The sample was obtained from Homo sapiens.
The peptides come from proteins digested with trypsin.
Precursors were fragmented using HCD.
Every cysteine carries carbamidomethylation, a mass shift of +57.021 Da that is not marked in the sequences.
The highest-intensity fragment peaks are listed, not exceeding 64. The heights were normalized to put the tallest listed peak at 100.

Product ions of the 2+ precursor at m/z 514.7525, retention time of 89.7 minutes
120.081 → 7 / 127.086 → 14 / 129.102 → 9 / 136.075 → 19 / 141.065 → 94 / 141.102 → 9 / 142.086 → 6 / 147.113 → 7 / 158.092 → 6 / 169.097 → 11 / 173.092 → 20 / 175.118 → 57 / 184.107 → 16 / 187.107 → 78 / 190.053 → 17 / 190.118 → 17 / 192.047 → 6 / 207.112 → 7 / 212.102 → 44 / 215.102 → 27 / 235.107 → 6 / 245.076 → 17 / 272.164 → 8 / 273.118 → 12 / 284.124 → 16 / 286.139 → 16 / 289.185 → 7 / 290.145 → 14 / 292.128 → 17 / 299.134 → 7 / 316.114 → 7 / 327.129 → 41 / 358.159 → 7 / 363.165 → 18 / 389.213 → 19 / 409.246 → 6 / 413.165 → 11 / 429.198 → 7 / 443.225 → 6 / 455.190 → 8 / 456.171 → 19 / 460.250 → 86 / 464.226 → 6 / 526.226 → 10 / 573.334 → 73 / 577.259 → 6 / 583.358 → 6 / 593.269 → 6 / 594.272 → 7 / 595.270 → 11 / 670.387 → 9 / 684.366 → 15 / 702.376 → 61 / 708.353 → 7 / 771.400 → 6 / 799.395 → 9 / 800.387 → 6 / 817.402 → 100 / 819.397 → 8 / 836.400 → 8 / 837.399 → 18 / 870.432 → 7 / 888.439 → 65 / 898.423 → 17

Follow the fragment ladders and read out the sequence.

The precursor appears at m/z 514.7525 with charge 2+; its neutral mass is 1027.490 Da.

y series, read from the C-terminus, starting from water plus a proton (19.018):
y1 175.118: +156.100 = R
y2 290.145: +115.027 = D
y3 389.213: +99.068 = V
y4 460.250: +71.037 = A
y5 573.334: +113.084 = L/I
y6 702.376: +129.042 = E
y7 817.402: +115.026 = D
y8 888.439: +71.037 = A
What is left from the last y ion to MH+: 140.06 = P with the terminal +43.01

b series, N-terminal end first, starting from the mass of a proton (1.007):
b1 141.065: +140.058 = P with the terminal +43.01
b2 212.102: +71.037 = A
b3 327.129: +115.027 = D
b4 456.171: +129.042 = E

Result: (carb)-PADEIAVDR, 1027.493 Da (calculated). The steps do not tell L from I, so the letters chosen there are not shown by the ladders.

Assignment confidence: 99%
Fragment matches: [(141.065, "b1"), (158.092, "y1-17"), (175.118, "y1"), (184.107, "a2"), (187.107, "internal VD-28"), (212.102, "b2"), (215.102, "internal VD"), (245.076, "internal DE"), (273.118, "y2-17"), (286.139, "internal AVD"), (290.145, "y2"), (299.134, "a3"), (316.114, "internal ADE"), (327.129, "b3"), (358.159, "internal DEI"), (389.213, "y3"), (429.198, "internal ADEI"), (443.225, "y4-17"), (456.171, "b4"), (460.250, "y4"), (573.334, "y5"), (684.366, "y6-18"), (702.376, "y6"), (799.395, "y7-18"), (817.402, "y7"), (870.432, "y8-18"), (888.439, "y8")]